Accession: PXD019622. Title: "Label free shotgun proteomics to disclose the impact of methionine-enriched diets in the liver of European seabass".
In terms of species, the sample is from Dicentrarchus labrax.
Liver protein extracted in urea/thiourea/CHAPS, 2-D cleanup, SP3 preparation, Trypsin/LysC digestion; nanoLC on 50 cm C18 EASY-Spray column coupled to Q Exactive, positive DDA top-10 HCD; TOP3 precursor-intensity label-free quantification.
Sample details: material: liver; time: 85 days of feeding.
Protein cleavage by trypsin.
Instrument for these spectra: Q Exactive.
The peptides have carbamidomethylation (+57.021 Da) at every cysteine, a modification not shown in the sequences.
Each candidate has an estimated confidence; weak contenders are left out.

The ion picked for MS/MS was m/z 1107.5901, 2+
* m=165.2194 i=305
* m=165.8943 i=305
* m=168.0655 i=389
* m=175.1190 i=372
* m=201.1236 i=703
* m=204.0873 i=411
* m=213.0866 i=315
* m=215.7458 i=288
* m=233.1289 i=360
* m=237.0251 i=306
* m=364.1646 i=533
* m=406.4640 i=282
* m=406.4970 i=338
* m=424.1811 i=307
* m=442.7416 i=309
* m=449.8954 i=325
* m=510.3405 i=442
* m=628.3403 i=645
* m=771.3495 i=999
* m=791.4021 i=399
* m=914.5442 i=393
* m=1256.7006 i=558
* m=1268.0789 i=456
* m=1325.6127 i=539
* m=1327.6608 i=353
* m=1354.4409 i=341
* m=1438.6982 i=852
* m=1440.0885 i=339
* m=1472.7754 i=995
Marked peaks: 510.3405: y4, 914.5442: y7 +YLQ, 1256.7006: y10 +LND, 1472.7754: y12 +TD, 201.1236: b2 +VT
Suggested sequence: VTVNTNITDLNDYLQHILK
Probability correct: 0.90
Elemental formula: C98H160N26O32; Mass error: -1.6 ppm; Cleavages seen: 5 of 18; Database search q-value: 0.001; Protein: Coatomer subunit beta (copb1, A0A8C4H7M8); Position in protein: 853-871; Order not fixed by the main ion series: V1-T2, V3-I7, T8-D9, L10-D12, Y13-Q15, H16-K19